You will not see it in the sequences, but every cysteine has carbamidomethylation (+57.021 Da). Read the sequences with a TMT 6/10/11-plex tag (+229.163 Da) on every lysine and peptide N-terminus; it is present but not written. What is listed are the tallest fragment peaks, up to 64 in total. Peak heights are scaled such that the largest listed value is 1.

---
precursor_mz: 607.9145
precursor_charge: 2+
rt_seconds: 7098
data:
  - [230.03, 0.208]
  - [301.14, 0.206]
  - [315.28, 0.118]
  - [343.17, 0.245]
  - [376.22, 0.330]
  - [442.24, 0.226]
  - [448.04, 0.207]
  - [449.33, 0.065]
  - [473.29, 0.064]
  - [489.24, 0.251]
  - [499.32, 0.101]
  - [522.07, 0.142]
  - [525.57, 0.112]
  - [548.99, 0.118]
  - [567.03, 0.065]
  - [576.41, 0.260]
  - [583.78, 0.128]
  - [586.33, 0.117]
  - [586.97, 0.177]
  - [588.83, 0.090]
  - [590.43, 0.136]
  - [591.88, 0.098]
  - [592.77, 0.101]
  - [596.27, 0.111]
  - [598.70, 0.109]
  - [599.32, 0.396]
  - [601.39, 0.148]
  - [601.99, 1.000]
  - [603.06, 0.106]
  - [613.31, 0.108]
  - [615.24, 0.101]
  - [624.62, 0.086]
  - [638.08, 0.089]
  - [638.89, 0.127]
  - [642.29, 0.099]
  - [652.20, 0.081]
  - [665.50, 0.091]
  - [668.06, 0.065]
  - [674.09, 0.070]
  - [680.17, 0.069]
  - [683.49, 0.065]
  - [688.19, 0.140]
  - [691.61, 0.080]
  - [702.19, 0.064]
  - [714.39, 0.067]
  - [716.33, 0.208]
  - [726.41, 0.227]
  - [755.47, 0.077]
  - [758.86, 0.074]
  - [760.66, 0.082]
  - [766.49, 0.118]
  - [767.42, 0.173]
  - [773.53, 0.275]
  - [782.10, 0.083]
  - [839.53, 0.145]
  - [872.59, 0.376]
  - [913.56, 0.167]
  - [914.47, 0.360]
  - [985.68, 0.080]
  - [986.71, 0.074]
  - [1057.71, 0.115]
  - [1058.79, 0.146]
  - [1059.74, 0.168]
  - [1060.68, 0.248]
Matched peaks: {"y(1) +K": 376.22, "y(2) +L": 489.24, "y(4) +NI": 716.33, "y(5) +G": 773.53, "y(6) +V": 872.59, "b(1) +L": 343.17, "b(2) +V": 442.24, "b(3) +G": 499.32, "b(4) +N": 613.31, "b(5) +I": 726.41, "b(6) +L": 839.53, "y(5)-H2O": 755.47, "b(4)-NH3": 596.27, "a(1)": 315.28, "prec-H2O++": 599.32}
Leading candidate: LVGNILK
ID confidence: 99%
Mods: only the fixed ones
Calculated monoisotopic mass: 1213.8164 Da
Backbone bonds with an ion: 6 of 6
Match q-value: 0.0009
Protein's organism: Homo sapiens
Neutral mass: 1213.814 Da
Residues the ladder does not order: none

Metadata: Sample organism: Homo sapiens. The peptides come from proteins digested with trypsin. Mass spectrometer Orbitrap Fusion, fragmentation CID. The fragment scans are low resolution (about ±0.5 m/z).